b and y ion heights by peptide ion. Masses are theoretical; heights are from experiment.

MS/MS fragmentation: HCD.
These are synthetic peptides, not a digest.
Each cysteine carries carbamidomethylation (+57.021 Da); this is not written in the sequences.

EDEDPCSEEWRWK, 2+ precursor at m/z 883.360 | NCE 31
1. 147.113|2 "y1"
2. 245.077|8 "b2"
3. 333.192|5 "y2"
4. 489.146|5 "b4"
5. 489.293|5 "y3"
6. 590.764|1 "y8²⁺"
7. 639.290|100 "y9²⁺"
8. 675.373|9 "y4"
9. 696.804|8 "y10²⁺"
10. 746.230|2 "b6"
11. 761.325|11 "y11²⁺"
12. 804.415|7 "y5"
13. 818.838|2 "y12²⁺"
14. 933.458|7 "y6"
15. 1020.490|14 "y7"
16. 1091.347|1 "b9"
17. 1180.520|5 "y8"
18. 1277.573|30 "y9"
19. 1392.600|2 "y10"
20. 1433.527|2 "b11"

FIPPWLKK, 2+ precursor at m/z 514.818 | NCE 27
1. 147.113|2 "y1"
2. 261.160|16 "b2"
3. 336.216|2 "y5²⁺"
4. 384.742|100 "y6²⁺"
5. 574.371|1 "y4"
6. 671.424|7 "y5"
7. 768.477|82 "y6"

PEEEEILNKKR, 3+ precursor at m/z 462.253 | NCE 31
1. 175.119|23 "y1"
2. 227.103|28 "b2"
3. 303.214|17 "y2"
4. 329.722|24 "y5²⁺"
5. 356.145|13 "b3"
6. 386.264|22 "y6²⁺"
7. 431.309|20 "y3"
8. 485.188|10 "b4"
9. 515.306|18 "y8²⁺"
10. 545.352|75 "y4"
11. 579.828|87 "y9²⁺"
12. 614.230|46 "b5"
13. 644.349|100 "y10²⁺"
14. 658.436|46 "y5"
15. 727.314|22 "b6"
16. 771.520|15 "y6"
17. 900.562|12 "y7"

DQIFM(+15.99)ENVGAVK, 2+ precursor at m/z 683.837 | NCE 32
1. 147.113|7 "y1"
2. 244.093|100 "b2"
3. 246.181|5 "y2"
4. 317.218|3 "y3"
5. 357.177|14 "b3"
6. 374.240|16 "y4"
7. 432.218|2 "y8²⁺"
8. 473.308|6 "y5"
9. 504.245|2 "b4"
10. 505.752|8 "y9²⁺"
11. 562.294|1 "y10²⁺"
12. 587.351|8 "y6"
13. 651.281|1 "b5"
14. 716.394|17 "y7"
15. 863.429|20 "y8"
16. 1010.498|38 "y9"
17. 1123.582|13 "y10"

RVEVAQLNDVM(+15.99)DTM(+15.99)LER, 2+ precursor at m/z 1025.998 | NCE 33
1. 175.119|53 "y1"
2. 385.219|20 "b3"
3. 417.246|7 "y3"
4. 484.288|7 "b4"
5. 665.329|27 "y5"
6. 683.383|13 "b6"
7. 796.468|7 "b7"
8. 910.510|13 "b8"
9. 1025.537|100 "b9"
10. 1124.606|13 "b10"
11. 1386.668|13 "b12"

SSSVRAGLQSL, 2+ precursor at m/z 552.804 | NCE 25
1. 132.102|14 "y1"
2. 175.071|14 "b2"
3. 219.134|77 "y2"
4. 262.103|3 "b3"
5. 347.193|11 "y3"
6. 361.172|2 "b4"
7. 379.711|3 "b8²⁺"
8. 443.741|24 "b9²⁺"
9. 465.772|4 "y9²⁺"
10. 487.257|34 "b10²⁺"
11. 517.273|17 "b5"
12. 588.310|10 "b6"
13. 645.331|8 "b7"
14. 744.436|15 "y7"
15. 758.416|39 "b8"
16. 843.505|7 "y8"
17. 886.474|100 "b9"
18. 930.537|22 "y9"
19. 973.506|18 "b10"

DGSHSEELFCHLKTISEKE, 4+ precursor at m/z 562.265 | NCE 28
1. 148.060|68 "y1"
2. 276.155|16 "y2"
3. 307.114|5 "b6²⁺"
4. 371.636|21 "b7²⁺"
5. 397.147|5 "b4"
6. 415.548|11 "y10³⁺"
7. 428.178|11 "b8²⁺"
8. 464.571|26 "y11³⁺"
9. 492.230|42 "y4"
10. 502.266|21 "y12³⁺"
11. 542.803|26 "y9²⁺"
12. 547.916|11 "b14³⁺"
13. 605.314|16 "y5"
14. 613.221|11 "b6"
15. 617.305|11 "y15³⁺"
16. 622.819|79 "y10²⁺"
17. 650.257|5 "b11²⁺"
18. 692.002|11 "y17³⁺"
19. 696.353|100 "y11²⁺"
20. 700.334|11 "b18³⁺"
21. 706.362|26 "y6"
22. 706.799|5 "b12²⁺"
23. 711.009|16 "y18³⁺"
24. 742.264|63 "b7"
25. 752.895|26 "y12²⁺"
26. 770.846|11 "b13²⁺"
27. 817.416|5 "y13²⁺"
28. 855.348|26 "b8"

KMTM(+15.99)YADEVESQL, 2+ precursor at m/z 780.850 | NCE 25
1. 132.102|8 "y1"
2. 260.160|51 "y2"
3. 347.193|61 "y3"
4. 476.235|29 "y4"
5. 493.702|34 "b8²⁺"
6. 508.226|32 "b4"
7. 543.236|44 "b9²⁺"
8. 575.304|12 "y5"
9. 607.757|74 "b10²⁺"
10. 651.273|29 "b11²⁺"
11. 671.289|41 "b5"
12. 742.326|40 "b6"
13. 857.353|28 "b7"
14. 890.410|7 "y8"
15. 986.396|89 "b8"
16. 1053.474|10 "y9"
17. 1085.464|100 "b9"
18. 1214.507|82 "b10"
19. 1301.539|31 "b11"